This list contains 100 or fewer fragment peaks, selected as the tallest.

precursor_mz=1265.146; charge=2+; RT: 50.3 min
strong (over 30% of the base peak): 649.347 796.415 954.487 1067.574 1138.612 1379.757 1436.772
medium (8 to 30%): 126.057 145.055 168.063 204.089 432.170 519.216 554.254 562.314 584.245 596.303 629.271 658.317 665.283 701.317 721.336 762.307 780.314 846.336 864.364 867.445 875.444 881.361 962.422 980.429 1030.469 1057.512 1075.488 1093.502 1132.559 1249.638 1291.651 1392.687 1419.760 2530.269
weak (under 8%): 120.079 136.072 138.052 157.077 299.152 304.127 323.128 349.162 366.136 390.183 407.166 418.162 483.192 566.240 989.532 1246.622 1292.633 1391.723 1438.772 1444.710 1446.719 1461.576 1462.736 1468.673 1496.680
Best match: GGFSSTQDTVLGLQALSAFSSQLSK [near certain, 99%]
Mods: none | Elemental formula: C110H177N29O39 | Calculated monoisotopic mass: 2528.2758 Da | Share of listed intensity explained: 65% | Cleavages seen: 13 of 24 | Protein match: TEP1-F (Q8IT76) | Protein positions: 1274-1298 | Observed mass: 2528.277 Da | Residues the ladder does not order: G1-Q7, L13-Q14, S21-K25
Assignments: y14 (1436.772) | y10 (1067.574) | y9 (954.487) | y11 (1138.612) | y6 (649.347) | y7 (796.415) | y13 (1379.757) | y8 (867.445) | b6-H2O (519.216) | b11 (1093.502) | b7 (665.283) | b10-H2O (962.422) | b10 (980.429) | y12-NH3 (1249.638) | y5 (562.314) | b9 (881.361) | b8 (780.314) | b11-H2O (1075.488) | y14-NH3 (1419.760) | b8-H2O (762.307) | internal-STQD (432.170) | immonium F (120.079) | b15-H2O (1444.710) | b15 (1462.736)

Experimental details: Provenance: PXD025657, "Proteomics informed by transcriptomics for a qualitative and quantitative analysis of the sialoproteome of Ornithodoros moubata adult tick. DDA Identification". Sample: Ornithodoros moubata. Recorded for this sample: material: saliva; time: adult. Enzyme used for proteolysis: trypsin. The mass spectrometer was TripleTOF 6600.